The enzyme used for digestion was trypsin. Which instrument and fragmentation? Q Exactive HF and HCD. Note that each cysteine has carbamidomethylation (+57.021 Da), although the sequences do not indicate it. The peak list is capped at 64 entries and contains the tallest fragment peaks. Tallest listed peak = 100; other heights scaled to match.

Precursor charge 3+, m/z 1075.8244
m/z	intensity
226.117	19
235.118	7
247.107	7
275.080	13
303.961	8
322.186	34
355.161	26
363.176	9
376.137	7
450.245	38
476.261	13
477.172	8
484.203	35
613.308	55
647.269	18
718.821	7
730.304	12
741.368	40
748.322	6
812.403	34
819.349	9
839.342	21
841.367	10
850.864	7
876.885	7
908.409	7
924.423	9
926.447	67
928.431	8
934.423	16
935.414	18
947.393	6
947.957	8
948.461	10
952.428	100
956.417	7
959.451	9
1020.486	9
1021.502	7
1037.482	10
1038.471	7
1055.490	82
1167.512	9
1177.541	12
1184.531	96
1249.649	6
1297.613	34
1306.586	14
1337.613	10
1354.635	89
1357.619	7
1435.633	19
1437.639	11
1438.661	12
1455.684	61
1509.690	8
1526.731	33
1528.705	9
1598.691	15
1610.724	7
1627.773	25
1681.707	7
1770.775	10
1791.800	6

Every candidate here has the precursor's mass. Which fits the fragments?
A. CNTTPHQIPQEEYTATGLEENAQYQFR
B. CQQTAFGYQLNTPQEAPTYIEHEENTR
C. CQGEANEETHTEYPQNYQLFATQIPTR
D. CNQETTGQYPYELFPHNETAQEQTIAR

A, i.e. CNTTPHQIPQEEYTATGLEENAQYQFR.

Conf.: 99%
Peak identities: int(PQ) = 226.117; int(PH) = 235.118; b2 = 275.080; y2 = 322.186; int(PQE) = 355.161; int(PHQ) = 363.176; y3 = 450.245; int(PHQI) = 476.261; b4 = 477.172; int(PQEE) = 484.203; y4 = 613.308; int(PQEEY) = 647.269; y5 = 741.368; y6 = 812.403; b7 = 839.342; b14-H2O(2+) = 841.367; b15-H2O(2+) = 876.885; y7 = 926.447; b8-H2O = 934.423; b8 = 952.428; b17-NH3(2+) = 956.417; y8-H2O = 1037.482; y8-NH3 = 1038.471; y8 = 1055.490; y9-NH3 = 1167.512; b10 = 1177.541; y9 = 1184.531; y10 = 1297.613; b11 = 1306.586; y11-NH3 = 1337.613; y11 = 1354.635; b12 = 1435.633; y12-NH3 = 1438.661; y12 = 1455.684; y13-NH3 = 1509.690; y13 = 1526.731; b13 = 1598.691; y14 = 1627.773; b15 = 1770.775